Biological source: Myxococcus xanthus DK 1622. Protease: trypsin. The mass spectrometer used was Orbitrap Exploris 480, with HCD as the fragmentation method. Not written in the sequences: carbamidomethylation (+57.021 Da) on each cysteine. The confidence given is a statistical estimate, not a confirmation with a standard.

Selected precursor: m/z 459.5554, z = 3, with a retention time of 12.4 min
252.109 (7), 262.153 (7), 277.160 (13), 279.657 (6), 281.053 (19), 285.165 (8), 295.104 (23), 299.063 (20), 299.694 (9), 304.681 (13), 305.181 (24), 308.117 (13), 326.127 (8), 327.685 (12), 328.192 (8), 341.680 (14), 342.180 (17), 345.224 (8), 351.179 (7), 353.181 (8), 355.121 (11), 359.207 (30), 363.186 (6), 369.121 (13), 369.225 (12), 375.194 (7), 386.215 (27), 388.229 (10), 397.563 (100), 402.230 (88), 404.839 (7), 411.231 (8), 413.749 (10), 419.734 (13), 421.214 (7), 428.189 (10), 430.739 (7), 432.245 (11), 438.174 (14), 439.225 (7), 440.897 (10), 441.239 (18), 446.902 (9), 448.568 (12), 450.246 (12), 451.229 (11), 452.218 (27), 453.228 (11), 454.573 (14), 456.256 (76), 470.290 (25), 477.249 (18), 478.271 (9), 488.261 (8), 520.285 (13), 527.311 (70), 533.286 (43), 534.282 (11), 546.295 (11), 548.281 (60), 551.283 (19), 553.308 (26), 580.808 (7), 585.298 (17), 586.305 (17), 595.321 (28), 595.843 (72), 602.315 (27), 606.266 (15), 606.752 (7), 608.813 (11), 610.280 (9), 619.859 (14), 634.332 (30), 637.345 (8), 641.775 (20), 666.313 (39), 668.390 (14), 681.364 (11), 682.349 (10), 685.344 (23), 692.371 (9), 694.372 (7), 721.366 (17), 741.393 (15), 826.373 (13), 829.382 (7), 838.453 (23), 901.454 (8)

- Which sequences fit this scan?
  1. KAYGGAYDVM[Oxidation]ASK, probability 99%

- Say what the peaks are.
  305.181 y3 | 452.218 y4 | 477.249 b5 | 520.285 a6 | 533.286 y5-H2O | 548.281 b6 | 551.283 y5 | 602.315 y6-CH4SO | 666.313 y6 | 826.373 b8 | 829.382 y7

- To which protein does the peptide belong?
  Propionyl-CoA carboxylase beta chain (pccB, Q1DDA0), residues 406 to 418.

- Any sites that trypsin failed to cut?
  Missed sites: 1, after K1.